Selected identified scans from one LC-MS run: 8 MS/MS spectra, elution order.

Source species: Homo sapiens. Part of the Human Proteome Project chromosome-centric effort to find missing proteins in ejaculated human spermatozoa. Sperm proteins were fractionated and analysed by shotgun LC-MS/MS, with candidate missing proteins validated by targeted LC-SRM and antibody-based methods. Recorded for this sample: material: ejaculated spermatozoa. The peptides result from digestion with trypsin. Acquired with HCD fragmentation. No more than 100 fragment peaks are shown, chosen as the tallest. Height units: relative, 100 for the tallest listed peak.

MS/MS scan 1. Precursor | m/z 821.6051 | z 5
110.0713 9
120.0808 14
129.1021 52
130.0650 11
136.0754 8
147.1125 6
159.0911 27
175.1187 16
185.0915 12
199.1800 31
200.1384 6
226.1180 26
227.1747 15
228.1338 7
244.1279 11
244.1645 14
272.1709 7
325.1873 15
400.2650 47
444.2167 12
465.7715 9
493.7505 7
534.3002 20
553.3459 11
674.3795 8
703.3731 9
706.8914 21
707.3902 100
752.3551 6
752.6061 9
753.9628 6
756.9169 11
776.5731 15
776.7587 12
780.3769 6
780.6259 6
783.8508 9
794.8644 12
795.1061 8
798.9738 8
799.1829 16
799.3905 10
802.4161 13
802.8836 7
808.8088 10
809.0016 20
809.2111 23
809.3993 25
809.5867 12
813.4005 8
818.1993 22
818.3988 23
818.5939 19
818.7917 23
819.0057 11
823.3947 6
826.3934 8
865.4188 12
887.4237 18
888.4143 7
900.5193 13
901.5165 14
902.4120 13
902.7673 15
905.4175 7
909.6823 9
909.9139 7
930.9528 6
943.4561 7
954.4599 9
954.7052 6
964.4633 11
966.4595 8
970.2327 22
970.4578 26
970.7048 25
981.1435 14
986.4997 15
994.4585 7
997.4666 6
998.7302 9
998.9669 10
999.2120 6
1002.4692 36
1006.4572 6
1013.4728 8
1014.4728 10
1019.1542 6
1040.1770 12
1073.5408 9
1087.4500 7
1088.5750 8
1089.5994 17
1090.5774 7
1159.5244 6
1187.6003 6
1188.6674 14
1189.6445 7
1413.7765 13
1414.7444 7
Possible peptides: {"ILDKC(+57.02)QEVINWLDRNQM(+15.99)AEKDEYEHKQKELER": "fairly high, 90%"}
Matched intensity: 26%
Bonds covered: 12 of 31
Taxon: Homo sapiens
Order not shown by the fragments: D3-E7, W11-D13, R14-M17, E19-E24, K26-Q27, K28-E31
Peak annotations: [(1002.4692, "y23 3+"), (199.1800, "a2"), (159.0911, "Imm-W"), (818.3988, "parent-NH3 5+ iso1"), (818.7917, "parent-NH3 5+ iso3"), (818.1993, "parent-NH3 5+"), (534.3002, "y8 2+"), (818.5939, "parent-NH3 5+ iso2"), (887.4237, "b7"), (175.1187, "y1"), (227.1747, "b2"), (986.4997, "b8"), (444.2167, "b7 2+"), (1040.1770, "y24 3+"), (964.4633, "y22 3+"), (110.0713, "Imm-H"), (465.7715, "y7 2+"), (136.0754, "Imm-Y"), (826.3934, "y19 3+"), (966.4595, "y15 2+"), (674.3795, "y5"), (493.7505, "b8 2+"), (930.9528, "y14 2+")]

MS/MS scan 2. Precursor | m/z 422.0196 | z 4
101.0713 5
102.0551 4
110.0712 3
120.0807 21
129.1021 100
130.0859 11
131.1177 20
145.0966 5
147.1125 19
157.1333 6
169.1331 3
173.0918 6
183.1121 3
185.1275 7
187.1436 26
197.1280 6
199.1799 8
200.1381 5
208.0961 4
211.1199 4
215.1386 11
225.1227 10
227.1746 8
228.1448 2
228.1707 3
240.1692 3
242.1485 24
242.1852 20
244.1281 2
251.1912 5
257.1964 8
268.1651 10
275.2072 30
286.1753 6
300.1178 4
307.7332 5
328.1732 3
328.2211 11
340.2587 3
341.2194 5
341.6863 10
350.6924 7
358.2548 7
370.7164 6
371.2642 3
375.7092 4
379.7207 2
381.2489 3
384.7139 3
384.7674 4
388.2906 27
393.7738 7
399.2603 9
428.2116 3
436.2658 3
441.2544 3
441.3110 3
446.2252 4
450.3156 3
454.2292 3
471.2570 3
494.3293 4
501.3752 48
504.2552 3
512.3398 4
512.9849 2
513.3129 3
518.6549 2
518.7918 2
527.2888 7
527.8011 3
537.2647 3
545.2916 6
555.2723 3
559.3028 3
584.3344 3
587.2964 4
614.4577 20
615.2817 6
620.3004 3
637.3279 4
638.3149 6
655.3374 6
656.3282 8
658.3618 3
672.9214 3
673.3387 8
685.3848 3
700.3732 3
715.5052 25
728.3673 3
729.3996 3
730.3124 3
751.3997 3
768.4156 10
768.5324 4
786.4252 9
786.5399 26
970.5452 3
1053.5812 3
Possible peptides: {"IQVKDTTIATILLKK": "high, 99%"}
Matched intensity: 72%
Bonds covered: 12 of 14
Taxon: Homo sapiens
Order not shown by the fragments: I1-Q2, K4-D5
Peak annotations: [(129.1021, "y1-H2O"), (501.3752, "y4"), (275.2072, "y2"), (388.2906, "y3"), (187.1436, "internal-TI-CO"), (786.5399, "y7"), (715.5052, "y6"), (242.1485, "b2"), (614.4577, "y5"), (242.1852, "internal-LK"), (147.1125, "y1"), (215.1386, "internal-TI"), (130.0859, "y1-NH3"), (328.2211, "internal-TIL"), (768.4156, "b7-H2O"), (225.1227, "b2-NH3"), (268.1651, "internal-TIA-H2O"), (399.2603, "internal-IATI"), (786.4252, "b7"), (227.1746, "internal-IL"), (199.1799, "internal-IL-CO"), (257.1964, "y2-H2O"), (185.1275, "internal-IA"), (393.7738, "y7 2+"), (358.2548, "y6 2+"), (157.1333, "internal-IA-CO"), (286.1753, "internal-TIA"), (173.0918, "internal-AT"), (197.1280, "internal-TI-H2O"), (145.0966, "internal-AT-CO"), (307.7332, "y5 2+"), (251.1912, "y4 2+"), (101.0713, "Imm-Q"), (341.2194, "b3"), (446.2252, "internal-KDTT"), (384.7674, "y7-H2O 2+"), (768.5324, "y7-H2O"), (228.1707, "internal-VK"), (450.3156, "y8 2+"), (471.2570, "internal-QVKD"), (384.7139, "b7-H2O 2+"), (685.3848, "b6"), (441.3110, "y8-H2O 2+"), (1053.5812, "b10-H2O"), (970.5452, "b9"), (584.3344, "b5"), (672.9214, "y12 2+"), (371.2642, "y3-NH3"), (441.2544, "b8-H2O 2+"), (340.2587, "internal-ILL"), (244.1281, "internal-KD")]

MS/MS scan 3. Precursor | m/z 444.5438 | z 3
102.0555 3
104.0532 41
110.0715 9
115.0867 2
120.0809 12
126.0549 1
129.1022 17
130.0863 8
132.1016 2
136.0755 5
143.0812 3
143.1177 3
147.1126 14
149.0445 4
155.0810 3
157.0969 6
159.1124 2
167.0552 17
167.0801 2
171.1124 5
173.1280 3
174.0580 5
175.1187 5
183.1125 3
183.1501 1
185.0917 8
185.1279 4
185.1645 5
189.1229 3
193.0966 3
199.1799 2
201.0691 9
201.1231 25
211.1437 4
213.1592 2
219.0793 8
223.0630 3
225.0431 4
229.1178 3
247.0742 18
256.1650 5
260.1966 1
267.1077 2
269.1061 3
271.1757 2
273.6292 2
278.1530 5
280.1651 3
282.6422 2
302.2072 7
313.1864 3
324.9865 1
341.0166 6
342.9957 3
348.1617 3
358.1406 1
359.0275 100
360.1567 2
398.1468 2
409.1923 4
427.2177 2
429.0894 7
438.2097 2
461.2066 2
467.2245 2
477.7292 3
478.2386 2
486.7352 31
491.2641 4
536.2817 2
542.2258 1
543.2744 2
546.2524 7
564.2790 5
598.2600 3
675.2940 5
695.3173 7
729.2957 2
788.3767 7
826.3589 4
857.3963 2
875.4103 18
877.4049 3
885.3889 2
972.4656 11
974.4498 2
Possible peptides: {"MDLPSLEHMMK": "high, 99%"}
Matched intensity: 41%
Bonds covered: 9 of 10
Taxon: Homo sapiens
Order not shown by the fragments: M1-D2
Peak annotations: [(104.0532, "Imm-M"), (486.7352, "y8 2+"), (247.0742, "b2"), (875.4103, "y7"), (129.1022, "y1-H2O"), (147.1126, "y1"), (972.4656, "y8"), (110.0715, "Imm-H"), (130.0863, "y1-NH3"), (219.0793, "a2"), (546.2524, "y4"), (788.3767, "y6"), (695.3173, "internal-PSLEHM"), (675.2940, "y5"), (278.1530, "y2"), (564.2790, "internal-PSLEH"), (409.1923, "y3"), (102.0555, "Imm-E"), (477.7292, "y8-H2O 2+"), (467.2245, "internal-SLEH"), (398.1468, "internal-EHM"), (273.6292, "y4 2+"), (438.2097, "y7 2+"), (427.2177, "internal-PSLE"), (360.1567, "b3"), (543.2744, "y9 2+"), (857.3963, "y7-H2O")]

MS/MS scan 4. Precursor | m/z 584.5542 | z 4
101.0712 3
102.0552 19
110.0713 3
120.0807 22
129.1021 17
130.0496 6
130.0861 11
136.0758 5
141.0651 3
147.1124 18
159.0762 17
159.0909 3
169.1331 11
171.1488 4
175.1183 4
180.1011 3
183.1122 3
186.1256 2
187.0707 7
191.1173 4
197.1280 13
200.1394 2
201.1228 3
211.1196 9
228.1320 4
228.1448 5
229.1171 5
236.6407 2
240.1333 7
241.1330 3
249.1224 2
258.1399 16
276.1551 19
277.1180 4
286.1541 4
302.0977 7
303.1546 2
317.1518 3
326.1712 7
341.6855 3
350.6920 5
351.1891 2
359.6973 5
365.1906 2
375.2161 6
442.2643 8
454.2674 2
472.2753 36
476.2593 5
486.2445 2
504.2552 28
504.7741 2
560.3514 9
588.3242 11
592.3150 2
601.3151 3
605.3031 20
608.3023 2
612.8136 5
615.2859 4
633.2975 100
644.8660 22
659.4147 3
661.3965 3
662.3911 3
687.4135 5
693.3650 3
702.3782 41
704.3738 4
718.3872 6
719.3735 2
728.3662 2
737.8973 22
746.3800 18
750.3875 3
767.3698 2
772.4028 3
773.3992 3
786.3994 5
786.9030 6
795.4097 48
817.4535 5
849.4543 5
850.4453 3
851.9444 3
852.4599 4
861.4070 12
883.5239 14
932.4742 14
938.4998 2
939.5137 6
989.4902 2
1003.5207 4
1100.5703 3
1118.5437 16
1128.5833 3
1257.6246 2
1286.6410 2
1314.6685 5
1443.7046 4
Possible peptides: {"ARFEELN(+0.98)ADLFRGTLEPVEK": "high, 99%"}
Matched intensity: 71%
Bonds covered: 13 of 19
Taxon: Homo sapiens
Order not shown by the fragments: A1-R2, F11-L15, P17-V18
Peak annotations: [(633.2975, "b5"), (795.4097, "y14 2+"), (702.3782, "y12 2+"), (472.2753, "y4"), (504.2552, "b4"), (737.8973, "y13 2+"), (120.0807, "Imm-F"), (644.8660, "y11 2+"), (605.3031, "a5"), (276.1551, "y2"), (102.0552, "Imm-E"), (746.3800, "b6"), (147.1124, "y1"), (129.1021, "y1-H2O"), (159.0762, "internal-GT"), (197.1280, "internal-PV"), (861.4070, "b7"), (130.0861, "y1-NH3"), (588.3242, "y10 2+"), (169.1331, "internal-PV-CO"), (211.1196, "b2-NH3"), (326.1712, "internal-EPV"), (302.0977, "internal-N(+0.98)AD"), (187.0707, "internal-N(+0.98)A"), (375.2161, "b3"), (718.3872, "a6"), (786.9030, "y14-NH3 2+"), (229.1171, "internal-LN(+0.98)"), (786.3994, "y14-H2O 2+"), (476.2593, "a4"), (228.1448, "b2"), (615.2859, "b5-H2O"), (277.1180, "internal-FE"), (317.1518, "b5 2+"), (201.1228, "internal-LN(+0.98)-CO"), (851.9444, "y15 2+"), (601.3151, "y5"), (141.0651, "internal-GT-H2O"), (249.1224, "internal-FE-CO"), (236.6407, "y4 2+"), (728.3662, "b6-H2O"), (454.2674, "y4-H2O"), (486.2445, "b4-H2O")]

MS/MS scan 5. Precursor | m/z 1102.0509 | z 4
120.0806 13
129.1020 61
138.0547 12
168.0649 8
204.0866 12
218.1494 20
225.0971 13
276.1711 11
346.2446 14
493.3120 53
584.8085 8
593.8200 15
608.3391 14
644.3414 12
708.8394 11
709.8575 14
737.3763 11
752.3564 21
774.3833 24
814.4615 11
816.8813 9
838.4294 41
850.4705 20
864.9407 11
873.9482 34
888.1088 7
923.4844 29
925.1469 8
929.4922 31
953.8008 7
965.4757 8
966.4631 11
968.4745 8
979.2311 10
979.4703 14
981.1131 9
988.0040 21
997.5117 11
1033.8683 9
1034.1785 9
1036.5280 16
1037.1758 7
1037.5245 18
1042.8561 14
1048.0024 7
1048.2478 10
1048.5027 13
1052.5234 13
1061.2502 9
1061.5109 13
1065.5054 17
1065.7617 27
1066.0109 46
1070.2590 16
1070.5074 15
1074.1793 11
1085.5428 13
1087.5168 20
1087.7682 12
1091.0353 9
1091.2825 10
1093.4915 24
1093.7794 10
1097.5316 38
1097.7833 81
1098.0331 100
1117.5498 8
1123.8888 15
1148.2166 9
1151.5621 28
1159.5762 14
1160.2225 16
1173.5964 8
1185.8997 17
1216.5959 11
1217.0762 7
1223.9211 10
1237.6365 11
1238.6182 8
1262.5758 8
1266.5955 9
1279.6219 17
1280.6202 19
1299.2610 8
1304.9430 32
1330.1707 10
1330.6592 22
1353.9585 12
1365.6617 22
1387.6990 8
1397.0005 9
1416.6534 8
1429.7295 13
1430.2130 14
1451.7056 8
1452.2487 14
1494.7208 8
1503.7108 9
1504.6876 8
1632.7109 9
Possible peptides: {"(+42.01)-LGGKLSSEDKETMEKAVEEKIEWLESHQDADIEDFKAK": "fairly high, 90%"}
Matched intensity: 63%
Bonds covered: 24 of 37
Taxon: Homo sapiens
Order not shown by the fragments: L1-D9, K10-M13, I21-E22, A37-K38
Peak annotations: [(1098.0331, "parent-NH3 4+ iso1"), (1097.7833, "parent-NH3 4+"), (129.1020, "y1-H2O"), (493.3120, "y4"), (838.4294, "b15 2+"), (1097.5316, "parent-H2O 4+"), (873.9482, "b16 2+"), (1304.9430, "b34 3+"), (923.4844, "b17 2+"), (1151.5621, "y10"), (1330.6592, "b23 2+"), (1365.6617, "y23 2+"), (752.3564, "y13 2+"), (988.0040, "b18 2+"), (850.4705, "y7"), (218.1494, "y2"), (1087.5168, "y18 2+"), (1280.6202, "y21 2+"), (1037.5245, "y9 iso1"), (1279.6219, "y11"), (1185.8997, "b31 3+"), (1036.5280, "y9"), (1123.8888, "b29 3+"), (346.2446, "y3"), (1159.5762, "y29 3+"), (1042.8561, "b27 3+"), (608.3391, "y5"), (979.4703, "b18-NH3 2+"), (709.8575, "b13 2+"), (1052.5234, "b19 2+"), (1429.7295, "y24 2+"), (1085.5428, "b28 3+"), (120.0806, "Imm-F"), (225.0971, "internal-SH"), (1353.9585, "b35 3+"), (966.4631, "y16 2+"), (1237.6365, "b22 2+"), (708.8394, "y12 2+"), (864.9407, "b16-H2O 2+"), (276.1711, "internal-FK"), (737.3763, "y6"), (1330.1707, "y22 2+"), (1503.7108, "y13"), (816.8813, "y14 2+"), (1266.5955, "b33 3+"), (925.1469, "b24 3+"), (965.4757, "y8"), (1451.7056, "b25 2+"), (1416.6534, "y12"), (1262.5758, "y11-NH3")]

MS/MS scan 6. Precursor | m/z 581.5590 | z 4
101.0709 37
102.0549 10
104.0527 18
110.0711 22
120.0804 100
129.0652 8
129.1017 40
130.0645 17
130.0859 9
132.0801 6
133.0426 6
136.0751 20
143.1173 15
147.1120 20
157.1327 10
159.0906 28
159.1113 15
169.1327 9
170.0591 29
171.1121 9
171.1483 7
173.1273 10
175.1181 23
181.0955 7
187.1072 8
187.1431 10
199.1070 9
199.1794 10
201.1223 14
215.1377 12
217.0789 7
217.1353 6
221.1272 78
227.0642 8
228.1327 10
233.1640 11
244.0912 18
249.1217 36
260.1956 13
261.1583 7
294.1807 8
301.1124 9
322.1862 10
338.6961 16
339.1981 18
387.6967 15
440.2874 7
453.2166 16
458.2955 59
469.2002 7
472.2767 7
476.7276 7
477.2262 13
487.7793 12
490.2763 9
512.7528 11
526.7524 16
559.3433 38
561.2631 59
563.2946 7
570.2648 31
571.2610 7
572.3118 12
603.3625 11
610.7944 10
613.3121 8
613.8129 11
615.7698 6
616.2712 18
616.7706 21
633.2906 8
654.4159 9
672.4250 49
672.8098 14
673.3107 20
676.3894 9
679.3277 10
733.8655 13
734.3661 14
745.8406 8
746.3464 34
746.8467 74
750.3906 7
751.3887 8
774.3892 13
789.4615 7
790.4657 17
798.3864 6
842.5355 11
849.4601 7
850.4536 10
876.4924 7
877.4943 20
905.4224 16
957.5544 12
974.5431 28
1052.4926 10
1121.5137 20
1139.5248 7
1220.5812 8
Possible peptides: {"AIHIHSDMFSVQN(+0.98)GLLTPTLK": "high, 98%"}
Matched intensity: 42%
Bonds covered: 13 of 20
Taxon: Homo sapiens
Order not shown by the fragments: I2-H3, I4-D7, V11-Q12, G14-L15, P18-T19
Peak annotations: [(120.0804, "Imm-F"), (561.2631, "b10-H2O 2+"), (458.2955, "y4"), (672.4250, "y6"), (129.1017, "y1-H2O"), (559.3433, "y5"), (101.0709, "Imm-Q"), (570.2648, "b10 2+"), (110.0711, "Imm-H"), (147.1120, "y1"), (1121.5137, "b10-H2O"), (104.0527, "Imm-M"), (905.4224, "b8"), (453.2166, "b8 2+"), (526.7524, "b9 2+"), (387.6967, "b7 2+"), (774.3892, "b7"), (260.1956, "y2"), (957.5544, "y9"), (842.5355, "y8"), (1052.4926, "b9"), (157.1327, "a2"), (322.1862, "b3"), (610.7944, "b11-H2O 2+"), (654.4159, "y6-H2O"), (301.1124, "internal-QN(+0.98)G"), (130.0859, "y1-NH3"), (751.3887, "y20 3+"), (1220.5812, "b11-H2O"), (1139.5248, "b10"), (440.2874, "y4-H2O")]

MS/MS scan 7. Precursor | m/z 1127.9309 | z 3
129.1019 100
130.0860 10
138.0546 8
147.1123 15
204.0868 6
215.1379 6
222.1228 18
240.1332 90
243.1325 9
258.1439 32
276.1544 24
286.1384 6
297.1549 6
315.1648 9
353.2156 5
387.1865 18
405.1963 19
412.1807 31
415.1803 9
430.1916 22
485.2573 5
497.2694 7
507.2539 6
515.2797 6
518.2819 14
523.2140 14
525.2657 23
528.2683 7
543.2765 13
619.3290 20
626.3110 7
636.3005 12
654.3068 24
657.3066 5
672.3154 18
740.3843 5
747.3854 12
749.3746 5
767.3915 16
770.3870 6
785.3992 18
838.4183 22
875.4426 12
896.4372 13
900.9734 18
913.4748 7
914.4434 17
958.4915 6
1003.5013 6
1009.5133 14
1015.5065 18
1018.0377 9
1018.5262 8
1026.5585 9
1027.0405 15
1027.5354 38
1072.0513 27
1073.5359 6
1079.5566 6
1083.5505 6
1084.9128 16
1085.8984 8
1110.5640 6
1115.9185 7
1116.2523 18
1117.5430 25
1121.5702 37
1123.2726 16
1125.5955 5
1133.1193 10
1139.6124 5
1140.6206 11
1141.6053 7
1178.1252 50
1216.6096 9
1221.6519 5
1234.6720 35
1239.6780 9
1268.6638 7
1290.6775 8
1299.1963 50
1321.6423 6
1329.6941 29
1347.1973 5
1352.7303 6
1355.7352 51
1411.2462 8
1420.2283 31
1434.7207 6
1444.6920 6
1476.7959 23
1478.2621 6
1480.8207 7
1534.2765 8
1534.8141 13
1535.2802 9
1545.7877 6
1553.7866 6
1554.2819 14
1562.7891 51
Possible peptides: {"EKGDLELEIIVLNDRVTDLVNQQQTLEEK": "high, 99%"}
Matched intensity: 73%
Bonds covered: 26 of 28
Taxon: Homo sapiens
Order not shown by the fragments: R15-V16, T17-D18
Peak annotations: [(129.1019, "y1-H2O"), (240.1332, "b2-H2O"), (1355.7352, "y23 2+"), (1178.1252, "y20 2+"), (1299.1963, "y22 2+"), (1027.5354, "b9"), (1121.5702, "y19 2+"), (1234.6720, "y21 2+"), (258.1439, "b2"), (412.1807, "b4-H2O"), (1329.6941, "y11"), (1072.0513, "y18 2+"), (1117.5430, "y9"), (276.1544, "y2"), (654.3068, "b6-H2O"), (1476.7959, "y25 2+"), (525.2657, "b5-H2O"), (430.1916, "b4"), (619.3290, "y5"), (405.1963, "y3"), (387.1865, "y3-H2O"), (900.9734, "y15 2+"), (672.3154, "b6"), (1015.5065, "y17 2+"), (785.3992, "b7"), (914.4434, "b8"), (767.3915, "b7-H2O"), (1084.9128, "y28 3+"), (147.1123, "y1"), (1027.0405, "b18 2+"), (518.2819, "y4"), (1009.5133, "b9-H2O"), (543.2765, "b5"), (896.4372, "b8-H2O"), (747.3854, "y6"), (875.4426, "y7"), (1140.6206, "b10"), (130.0860, "y1-NH3"), (1133.1193, "b20 2+"), (1018.0377, "b18-H2O 2+"), (415.1803, "internal-GDLE"), (1216.6096, "y10"), (1239.6780, "b11"), (315.1648, "b3"), (243.1325, "internal-LE"), (1018.5262, "b18-NH3 2+"), (1290.6775, "y22-NH3 2+"), (1411.2462, "y24-H2O 2+"), (958.4915, "y16 2+"), (1545.7877, "y13"), (1003.5013, "y8"), (286.1384, "internal-GDL"), (297.1549, "b3-H2O"), (215.1379, "internal-TL"), (515.2797, "a5"), (485.2573, "internal-LELE")]

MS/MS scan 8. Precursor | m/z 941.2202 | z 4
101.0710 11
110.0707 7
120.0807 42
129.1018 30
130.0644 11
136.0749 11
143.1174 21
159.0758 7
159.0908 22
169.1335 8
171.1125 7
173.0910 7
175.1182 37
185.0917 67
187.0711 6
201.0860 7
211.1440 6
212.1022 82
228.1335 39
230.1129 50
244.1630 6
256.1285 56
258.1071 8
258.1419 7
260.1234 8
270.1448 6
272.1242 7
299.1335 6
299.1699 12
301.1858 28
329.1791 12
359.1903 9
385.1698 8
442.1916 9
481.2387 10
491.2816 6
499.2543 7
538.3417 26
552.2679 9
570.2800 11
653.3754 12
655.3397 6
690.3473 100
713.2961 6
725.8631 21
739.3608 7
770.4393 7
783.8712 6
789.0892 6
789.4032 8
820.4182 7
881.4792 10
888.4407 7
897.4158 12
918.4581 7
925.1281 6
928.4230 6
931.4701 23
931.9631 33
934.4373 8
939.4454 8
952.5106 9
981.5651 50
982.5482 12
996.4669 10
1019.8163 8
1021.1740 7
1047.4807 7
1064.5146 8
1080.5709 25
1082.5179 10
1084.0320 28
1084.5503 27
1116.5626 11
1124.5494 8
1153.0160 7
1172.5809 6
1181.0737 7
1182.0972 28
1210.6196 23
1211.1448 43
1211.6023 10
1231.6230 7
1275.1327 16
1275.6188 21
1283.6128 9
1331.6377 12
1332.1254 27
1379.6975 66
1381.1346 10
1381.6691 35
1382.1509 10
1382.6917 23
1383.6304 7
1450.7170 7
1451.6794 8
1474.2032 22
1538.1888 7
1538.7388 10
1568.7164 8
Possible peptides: {"ASAVSTAVQWVNSTITHELQGMAPSDQAEVDHLLR": "fairly high, 90%"}
Matched intensity: 58%
Bonds covered: 14 of 34
Taxon: Homo sapiens
Order not shown by the fragments: A1-S2, S5-T6, A7-Q9, W10-V11, N12-M22, P24-D26, E29-V30, H32-L34
Peak annotations: [(690.3473, "y12 2+"), (212.1022, "b3-H2O"), (185.0917, "internal-PS"), (1379.6975, "y12"), (256.1285, "internal-APS"), (230.1129, "b3"), (228.1335, "internal-VQ"), (175.1182, "y1"), (931.9631, "y17-NH3 2+"), (301.1858, "a4"), (538.3417, "y4"), (1080.5709, "y9"), (931.4701, "y17-H2O 2+"), (159.0908, "Imm-W"), (1474.2032, "y26 2+"), (725.8631, "y13 2+"), (143.1174, "internal-AV-CO"), (1275.6188, "b25-NH3 2+"), (1275.1327, "b25-H2O 2+"), (329.1791, "b4"), (1331.6377, "y24 2+"), (299.1699, "internal-AVQ"), (653.3754, "y5"), (101.0710, "Imm-Q"), (570.2800, "b7-H2O"), (996.4669, "y18-NH3 2+"), (1082.5179, "y29 3+"), (881.4792, "y7"), (481.2387, "internal-ITHE"), (1283.6128, "b13-H2O"), (359.1903, "internal-AVST"), (952.5106, "y8"), (260.1234, "internal-STA"), (1064.5146, "y19-H2O 2+"), (258.1419, "internal-SAV"), (1450.7170, "y13"), (201.0860, "internal-AE"), (171.1125, "internal-AV"), (159.0758, "b2"), (1231.6230, "b24-H2O 2+"), (173.0910, "internal-TA"), (110.0707, "Imm-H"), (499.2543, "b6-H2O")]